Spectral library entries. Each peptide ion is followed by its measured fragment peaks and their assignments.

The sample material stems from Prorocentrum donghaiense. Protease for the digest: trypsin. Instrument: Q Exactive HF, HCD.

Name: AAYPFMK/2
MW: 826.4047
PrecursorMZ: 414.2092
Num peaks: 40
101.071 6
104.053 3 immonium M
110.071 7
115.087 34 a(2)
119.049 2
120.080 18 immonium F
129.102 34 y(1)-18
130.065 2
130.086 16 y(1)-17
136.065 2
136.075 100 immonium Y
136.087 3
143.081 15 b(2)
147.100 2
147.112 26 y(1)
157.133 7
170.060 2
173.128 14
175.119 9
185.127 2
185.165 2
187.108 14
200.138 2
201.123 7
207.112 8
215.102 2
217.133 10 int. PF-28
244.164 5
245.128 24 int. PF
260.142 2 y(2)-18
260.197 3
261.123 8 y(2)-17
261.155 6
278.153 20 y(2)
304.368 2
376.167 5 int. PFM
408.189 6 y(3)-17
425.220 6 y(3)
522.272 28 y(4)
685.336 9 y(5)
Chance of being right: 98%

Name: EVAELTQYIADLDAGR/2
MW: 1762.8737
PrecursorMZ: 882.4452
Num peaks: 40
102.055 31 a(1)
136.075 5 immonium Y
173.091 9 int. AE-28
175.119 10 y(1)
183.112 19
201.087 97 int. AE
201.122 67 a(2)
211.107 15 b(2)-18
215.139 17 int. LT
219.097 5
229.119 46 b(2)
230.114 16 int. TQ
232.140 20 y(2)
243.134 8 int. EL
254.149 7
282.145 42 b(3)-18
300.154 36 b(3)
303.176 90 y(3)
304.391 16
314.171 27 int. AEL
326.171 6
411.186 20 b(4)-18
413.237 6 int. VAEL
415.213 6
418.202 19 y(4)
429.199 33 b(4)
531.287 57 y(5)
542.279 9 b(5)
625.317 8 b(6)-18
646.314 40 y(6)
717.350 85 y(7)
724.372 5
830.437 70 y(8)
993.497 94 y(9)
1104.525 24 y(10)-17
1121.551 49 y(10)
1222.602 100 y(11)
1335.676 46 y(12)
1464.737 9 y(13)
1535.761 7 y(14)
Chance of being right: 99%